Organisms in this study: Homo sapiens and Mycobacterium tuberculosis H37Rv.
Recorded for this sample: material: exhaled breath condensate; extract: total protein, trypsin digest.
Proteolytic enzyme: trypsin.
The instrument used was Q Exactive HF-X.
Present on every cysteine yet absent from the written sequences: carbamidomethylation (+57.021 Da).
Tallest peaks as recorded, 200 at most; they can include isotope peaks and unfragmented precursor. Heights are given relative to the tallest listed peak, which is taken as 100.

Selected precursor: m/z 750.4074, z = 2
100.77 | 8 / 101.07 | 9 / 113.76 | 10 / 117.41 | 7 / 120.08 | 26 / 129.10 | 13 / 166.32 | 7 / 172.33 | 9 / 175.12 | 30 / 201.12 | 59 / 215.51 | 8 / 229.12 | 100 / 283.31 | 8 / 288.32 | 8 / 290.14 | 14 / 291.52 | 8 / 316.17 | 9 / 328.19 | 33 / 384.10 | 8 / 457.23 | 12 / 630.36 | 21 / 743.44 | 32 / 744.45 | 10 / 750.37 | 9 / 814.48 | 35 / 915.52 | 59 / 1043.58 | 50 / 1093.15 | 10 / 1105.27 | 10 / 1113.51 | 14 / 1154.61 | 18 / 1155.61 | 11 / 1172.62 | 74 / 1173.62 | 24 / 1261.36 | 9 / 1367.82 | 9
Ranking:
#1 DLVEQTAINLLDR [0.99]
PTMs: none; Formula: C64H110N18O23; Mass error: +0.7 ppm; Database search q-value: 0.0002; Taxon: Mycobacterium tuberculosis; Residues whose order the peaks leave open: D1-L2, N9-L11
Explained peaks: immonium Q (101.07), y1 (175.12), a2 (201.12), b2 (229.12), y2 (290.14), b3 (328.19), b4 (457.23), y5 (630.36), y6 (743.44), y6 isotope (744.45), y7 (814.48), y8 (915.52), y9 (1043.58), y10-H2O (1154.61), y10-H2O isotope (1155.61), y10 (1172.62), y10 isotope (1173.62)